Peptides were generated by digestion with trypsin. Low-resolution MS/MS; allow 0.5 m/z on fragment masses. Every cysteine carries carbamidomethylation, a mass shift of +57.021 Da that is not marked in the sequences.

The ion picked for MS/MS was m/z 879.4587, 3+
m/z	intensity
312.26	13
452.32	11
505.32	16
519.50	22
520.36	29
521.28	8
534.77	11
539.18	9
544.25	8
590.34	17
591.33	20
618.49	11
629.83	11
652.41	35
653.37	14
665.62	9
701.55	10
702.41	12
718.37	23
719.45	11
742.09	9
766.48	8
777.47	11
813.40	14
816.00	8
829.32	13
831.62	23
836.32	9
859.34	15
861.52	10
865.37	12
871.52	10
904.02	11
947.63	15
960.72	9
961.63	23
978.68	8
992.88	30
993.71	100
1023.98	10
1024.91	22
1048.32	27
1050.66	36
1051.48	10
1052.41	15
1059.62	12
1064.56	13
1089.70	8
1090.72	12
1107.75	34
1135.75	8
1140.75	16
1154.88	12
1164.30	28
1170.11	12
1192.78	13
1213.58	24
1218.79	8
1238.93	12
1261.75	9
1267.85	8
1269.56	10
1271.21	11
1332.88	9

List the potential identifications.
1) PNVLLDPADEKLLEEEIQAPTSSK, very strong

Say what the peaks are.
b5-NH3 (520.36); b5-NH3 13C (521.28); y6 (590.34); b6 (652.41); y7 (718.37); y7 13C (719.45); y8 (831.62); b18^2 (1023.98); y19^2 (1050.66); b19^2 (1059.62); b10 (1064.56); y10 (1089.70); b11 (1192.78); y11 (1218.79)